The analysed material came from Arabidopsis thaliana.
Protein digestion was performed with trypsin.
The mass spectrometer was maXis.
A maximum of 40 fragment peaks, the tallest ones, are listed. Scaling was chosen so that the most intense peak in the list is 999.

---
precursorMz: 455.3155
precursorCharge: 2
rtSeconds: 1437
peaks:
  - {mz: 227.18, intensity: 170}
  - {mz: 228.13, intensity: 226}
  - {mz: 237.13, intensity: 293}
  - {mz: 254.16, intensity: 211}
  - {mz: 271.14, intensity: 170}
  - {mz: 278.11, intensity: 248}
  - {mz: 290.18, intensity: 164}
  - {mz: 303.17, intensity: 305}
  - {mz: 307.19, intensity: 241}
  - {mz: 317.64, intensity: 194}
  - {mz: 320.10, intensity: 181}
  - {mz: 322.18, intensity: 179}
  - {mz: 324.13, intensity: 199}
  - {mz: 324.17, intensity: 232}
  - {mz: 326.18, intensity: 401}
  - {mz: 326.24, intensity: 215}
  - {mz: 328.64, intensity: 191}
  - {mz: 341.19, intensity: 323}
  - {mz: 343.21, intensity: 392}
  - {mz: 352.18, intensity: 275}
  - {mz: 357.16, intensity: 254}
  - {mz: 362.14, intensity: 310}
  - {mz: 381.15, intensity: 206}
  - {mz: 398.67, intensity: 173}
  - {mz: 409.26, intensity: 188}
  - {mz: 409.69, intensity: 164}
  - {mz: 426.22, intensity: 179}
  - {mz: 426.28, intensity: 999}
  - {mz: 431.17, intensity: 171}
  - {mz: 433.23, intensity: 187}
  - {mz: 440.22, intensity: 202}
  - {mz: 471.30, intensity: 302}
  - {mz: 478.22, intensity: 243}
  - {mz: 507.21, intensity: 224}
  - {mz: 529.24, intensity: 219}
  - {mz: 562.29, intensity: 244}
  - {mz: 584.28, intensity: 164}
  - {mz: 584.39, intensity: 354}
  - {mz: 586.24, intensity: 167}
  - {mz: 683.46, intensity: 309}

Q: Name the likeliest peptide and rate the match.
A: LLVLKPAR (95%)

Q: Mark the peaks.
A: 326.18 y3-NH3, 343.21 y3, 584.39 y5, 683.46 y6, 471.30 y4, 326.24 b3, 227.18 b2

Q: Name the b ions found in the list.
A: b2 and b3.

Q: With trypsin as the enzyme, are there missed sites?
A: Missed sites: 0.